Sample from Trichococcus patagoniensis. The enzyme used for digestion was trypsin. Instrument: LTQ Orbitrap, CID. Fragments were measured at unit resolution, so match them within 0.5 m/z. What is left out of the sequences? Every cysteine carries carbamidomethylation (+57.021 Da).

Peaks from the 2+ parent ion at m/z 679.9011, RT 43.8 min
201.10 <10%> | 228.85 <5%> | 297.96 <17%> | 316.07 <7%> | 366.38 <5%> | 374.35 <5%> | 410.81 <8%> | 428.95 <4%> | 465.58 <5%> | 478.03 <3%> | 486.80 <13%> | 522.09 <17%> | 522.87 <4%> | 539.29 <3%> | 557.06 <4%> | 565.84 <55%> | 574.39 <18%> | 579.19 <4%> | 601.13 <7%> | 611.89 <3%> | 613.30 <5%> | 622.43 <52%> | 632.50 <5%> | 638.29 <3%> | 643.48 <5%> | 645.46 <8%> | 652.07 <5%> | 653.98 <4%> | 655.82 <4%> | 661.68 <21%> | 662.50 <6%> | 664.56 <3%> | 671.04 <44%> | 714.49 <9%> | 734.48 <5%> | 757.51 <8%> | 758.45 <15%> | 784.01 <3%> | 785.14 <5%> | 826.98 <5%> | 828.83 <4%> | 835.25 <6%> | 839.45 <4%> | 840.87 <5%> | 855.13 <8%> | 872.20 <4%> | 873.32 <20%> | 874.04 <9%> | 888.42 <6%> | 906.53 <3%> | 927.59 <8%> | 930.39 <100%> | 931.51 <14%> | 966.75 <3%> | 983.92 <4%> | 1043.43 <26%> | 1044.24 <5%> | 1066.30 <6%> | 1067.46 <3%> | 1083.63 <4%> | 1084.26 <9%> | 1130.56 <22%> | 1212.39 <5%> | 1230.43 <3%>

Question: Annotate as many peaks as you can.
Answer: {"374.35": "y3", "574.39": "y5", "645.46": "y6", "758.45": "y7", "873.32": "y8", "930.39": "y9", "1043.43": "y10", "522.09": "y10 2+", "1130.56": "y11", "565.84": "y11 2+", "622.43": "y12 2+", "228.85": "b2", "316.07": "b3", "601.13": "b6", "714.49": "b7", "785.14": "b8", "872.20": "b9", "1084.26": "b11", "297.96": "b3-H2O", "201.10": "a2", "671.04": "precursor-H2O 2+", "931.51": "y9 isotope", "1044.24": "y10 isotope"}

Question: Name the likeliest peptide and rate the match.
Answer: DLSIGDLASLVKK [0.99]

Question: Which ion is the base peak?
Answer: Peak m/z 930.39 -> y9: the last 9 residues (GDLASLVKK), charge 1+.

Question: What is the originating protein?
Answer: GDP-L-fucose synthase (fcl, A0A2T5IQ35), residues 242 to 254.

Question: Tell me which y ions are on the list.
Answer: y3, y5, y6, y7, y8, y9, y10, y11 and y12.